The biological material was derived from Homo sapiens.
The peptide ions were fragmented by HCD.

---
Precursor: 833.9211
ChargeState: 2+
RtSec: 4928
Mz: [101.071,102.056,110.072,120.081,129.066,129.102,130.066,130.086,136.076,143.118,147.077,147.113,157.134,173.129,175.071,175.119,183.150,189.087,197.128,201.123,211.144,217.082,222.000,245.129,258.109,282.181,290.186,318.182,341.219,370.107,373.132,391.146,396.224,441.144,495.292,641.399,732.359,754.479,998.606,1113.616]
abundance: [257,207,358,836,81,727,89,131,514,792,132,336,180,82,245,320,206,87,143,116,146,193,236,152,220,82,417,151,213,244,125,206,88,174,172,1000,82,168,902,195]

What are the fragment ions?
- 147.113: y1
- 641.399: y6
- 754.479: y7
- 998.606: y9
- 1113.616: y10
- 175.071: b2
- 391.146: b4
- 129.102: y1-H2O
- 130.086: y1-NH3
- 258.109: b3-H2O
- 373.132: b4-H2O
- 147.077: a2
- 183.150: int LP-CO
- 189.087: int ST
- 211.144: int LP
- 217.082: int TD
- 245.129: int PF
- 282.181: int PLA
- 396.224: int PLAN
- 495.292: int PLANV
- 120.081: imm. F
- 136.076: imm. Y

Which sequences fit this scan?
SSTDYDPFLPLANVK (99%)

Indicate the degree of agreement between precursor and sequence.
Calculated m/z: 833.9198; error: +1.6 ppm.

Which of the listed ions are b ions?
b2 and b4.

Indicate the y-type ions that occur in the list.
y1, y6, y7, y9 and y10.